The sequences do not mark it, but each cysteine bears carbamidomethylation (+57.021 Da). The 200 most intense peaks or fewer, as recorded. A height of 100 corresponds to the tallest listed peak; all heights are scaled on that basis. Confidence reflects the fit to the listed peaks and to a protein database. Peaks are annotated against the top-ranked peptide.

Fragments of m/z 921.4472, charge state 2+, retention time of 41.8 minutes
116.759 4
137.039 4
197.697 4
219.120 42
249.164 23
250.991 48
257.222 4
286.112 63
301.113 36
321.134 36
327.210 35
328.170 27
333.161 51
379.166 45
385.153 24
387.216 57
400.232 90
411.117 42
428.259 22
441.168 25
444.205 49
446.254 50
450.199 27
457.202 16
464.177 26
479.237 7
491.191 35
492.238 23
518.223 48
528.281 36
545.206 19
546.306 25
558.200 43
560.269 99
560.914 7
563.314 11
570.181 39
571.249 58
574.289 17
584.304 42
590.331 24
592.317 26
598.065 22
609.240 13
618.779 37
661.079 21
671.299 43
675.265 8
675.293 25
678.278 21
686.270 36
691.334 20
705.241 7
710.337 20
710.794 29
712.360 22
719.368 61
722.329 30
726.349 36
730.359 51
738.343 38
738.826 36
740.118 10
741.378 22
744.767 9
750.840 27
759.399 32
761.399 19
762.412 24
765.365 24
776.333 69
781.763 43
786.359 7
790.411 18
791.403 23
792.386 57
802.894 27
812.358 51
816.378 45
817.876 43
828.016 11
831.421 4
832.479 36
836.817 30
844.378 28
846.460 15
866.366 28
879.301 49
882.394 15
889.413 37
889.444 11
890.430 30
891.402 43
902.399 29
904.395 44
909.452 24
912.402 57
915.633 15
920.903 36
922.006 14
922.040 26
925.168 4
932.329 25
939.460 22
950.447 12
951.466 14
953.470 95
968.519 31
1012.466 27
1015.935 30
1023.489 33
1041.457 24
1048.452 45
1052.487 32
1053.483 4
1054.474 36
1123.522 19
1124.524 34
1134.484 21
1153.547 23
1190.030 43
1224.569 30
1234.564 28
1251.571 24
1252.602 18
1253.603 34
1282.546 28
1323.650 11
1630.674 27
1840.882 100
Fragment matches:
400.23: y3
560.27: y4
675.29: y5
776.33: y6
889.41: y7
1052.49: y8
1123.52: y9
1251.57: y10
719.37: b6
790.41: b7
953.47: b8
518.22: y8-17^2
1234.56: y10-17
574.29: b5-17
762.41: a7
1053.48: y8 iso1
Putative peptide: VLNTYQAYLTDCPQR
Certainty: secure
Mods: only the fixed ones
Chemical formula: C80H124N22O26S
Calculated mass: 1840.8778 Da
Bond coverage: 8 of 14
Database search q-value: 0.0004
Protein: proline dehydrogenase (CHLRE_16g648350v5, A0A2K3CSN7)
Protein positions: 624-638
Neutral mass: 1840.880 Da

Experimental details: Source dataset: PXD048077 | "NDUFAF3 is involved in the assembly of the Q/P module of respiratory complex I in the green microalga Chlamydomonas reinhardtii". Sampled organism(s): Chlamydomonas reinhardtii. Peptides were produced with trypsin as the protease. Acquisition was done on Q Exactive.